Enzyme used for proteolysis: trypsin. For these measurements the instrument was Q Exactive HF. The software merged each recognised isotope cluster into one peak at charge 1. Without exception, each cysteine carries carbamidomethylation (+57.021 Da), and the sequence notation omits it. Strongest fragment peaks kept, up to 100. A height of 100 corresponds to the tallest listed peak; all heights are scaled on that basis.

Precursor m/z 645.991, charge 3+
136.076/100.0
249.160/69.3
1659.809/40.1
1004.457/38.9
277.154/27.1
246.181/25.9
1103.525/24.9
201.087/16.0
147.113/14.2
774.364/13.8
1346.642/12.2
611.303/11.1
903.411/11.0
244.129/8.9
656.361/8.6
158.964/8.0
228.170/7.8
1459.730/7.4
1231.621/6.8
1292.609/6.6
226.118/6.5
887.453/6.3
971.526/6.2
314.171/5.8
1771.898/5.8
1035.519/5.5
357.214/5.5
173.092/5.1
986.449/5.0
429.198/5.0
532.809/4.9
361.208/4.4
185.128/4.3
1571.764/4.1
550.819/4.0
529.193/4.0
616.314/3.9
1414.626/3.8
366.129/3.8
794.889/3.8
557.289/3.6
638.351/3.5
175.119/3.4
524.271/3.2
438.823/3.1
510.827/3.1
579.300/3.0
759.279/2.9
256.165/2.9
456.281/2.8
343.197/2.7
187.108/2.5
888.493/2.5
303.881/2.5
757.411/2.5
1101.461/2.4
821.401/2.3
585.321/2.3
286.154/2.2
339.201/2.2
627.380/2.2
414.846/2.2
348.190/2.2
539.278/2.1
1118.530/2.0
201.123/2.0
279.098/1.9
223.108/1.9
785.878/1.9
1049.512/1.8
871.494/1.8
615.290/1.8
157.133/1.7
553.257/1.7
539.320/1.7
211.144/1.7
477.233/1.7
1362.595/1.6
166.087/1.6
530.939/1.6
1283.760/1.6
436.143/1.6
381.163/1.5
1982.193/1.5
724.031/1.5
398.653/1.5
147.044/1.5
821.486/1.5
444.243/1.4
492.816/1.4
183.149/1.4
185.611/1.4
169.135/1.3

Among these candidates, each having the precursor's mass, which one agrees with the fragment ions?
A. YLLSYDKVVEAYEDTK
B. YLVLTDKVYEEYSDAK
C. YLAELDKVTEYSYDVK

The answer is YLAELDKVTEYSYDVK, option C.

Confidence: very strong
Fragment assignments: immonium Y at 136.08, y1 at 147.11, int. LA-CO at 157.13, int. AE-CO at 173.09, int. LA at 185.13, int. AE at 201.09, int. VT at 201.12, y2-H2O at 228.17, int. DK at 244.13, y2 at 246.18, a2 at 249.16, b2 at 277.15, int. YD at 279.10, int. LAE at 314.17, y3-H2O at 343.20, b3 at 348.19, int. LDK at 357.21, y3 at 361.21, int. SYD at 366.13, int. AELD at 429.20, int. DKVT at 444.24, int. LDKV at 456.28, b4 at 477.23, y4 at 524.27, int. YSYD at 529.19, y5 at 611.30, y10²⁺ at 616.31, y6 at 774.36, y13-H2O²⁺ at 785.88, y13²⁺ at 794.89, y14-H2O²⁺ at 821.40, y7 at 903.41, y8-H2O at 986.45, y8 at 1004.46, y9 at 1103.53, y10 at 1231.62, y11 at 1346.64, y12 at 1459.73, y14 at 1659.81